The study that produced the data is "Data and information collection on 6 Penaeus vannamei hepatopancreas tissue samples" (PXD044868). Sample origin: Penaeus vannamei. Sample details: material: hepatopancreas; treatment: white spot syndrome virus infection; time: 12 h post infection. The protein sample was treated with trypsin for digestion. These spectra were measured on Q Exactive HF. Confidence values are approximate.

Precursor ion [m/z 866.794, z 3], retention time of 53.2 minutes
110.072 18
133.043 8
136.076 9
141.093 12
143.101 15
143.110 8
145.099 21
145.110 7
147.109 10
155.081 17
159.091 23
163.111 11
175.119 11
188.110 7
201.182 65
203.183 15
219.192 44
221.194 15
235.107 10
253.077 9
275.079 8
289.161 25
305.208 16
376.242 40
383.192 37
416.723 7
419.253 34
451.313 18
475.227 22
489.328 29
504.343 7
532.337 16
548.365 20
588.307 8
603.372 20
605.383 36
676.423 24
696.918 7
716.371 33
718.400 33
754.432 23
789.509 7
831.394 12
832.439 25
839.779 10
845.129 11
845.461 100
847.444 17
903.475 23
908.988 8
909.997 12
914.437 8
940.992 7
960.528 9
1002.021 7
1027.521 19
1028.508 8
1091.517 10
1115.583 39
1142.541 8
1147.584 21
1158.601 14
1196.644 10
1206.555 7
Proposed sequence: [iTRAQ8plex]-NLADEIK[iTRAQ8plex]DLM[Oxidation]DQIGEGGR [99%]
Mods: an iTRAQ 8-plex tag on the N-terminus, an iTRAQ 8-plex tag on K7 and oxidation on M10 | Elemental formula: C95[13C]14H184N30[15N]2O38S | Calculated mass: 2597.3580 Da | Share of listed intensity explained: 37% | Cleavages seen: 14 of 17 | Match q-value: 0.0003 | Observed mass: 2597.360 Da
Identified fragments:
845.461,precursor-CH4SO 3+
419.253,b1
716.371,y7
718.400,b4
289.161,y3
754.432,b8 2+
475.227,y5
603.372,b3
1027.521,y10-CH4SO
847.444,b5
532.337,b2
831.394,y8
175.119,y1
1091.517,y10
960.528,b6
914.437,y9-CH4SO
588.307,y6
1142.541,y11-CH4SO
908.988,y14-CH4SO 2+
696.918,b7 2+
940.992,y14 2+
504.343,a2
1206.555,y11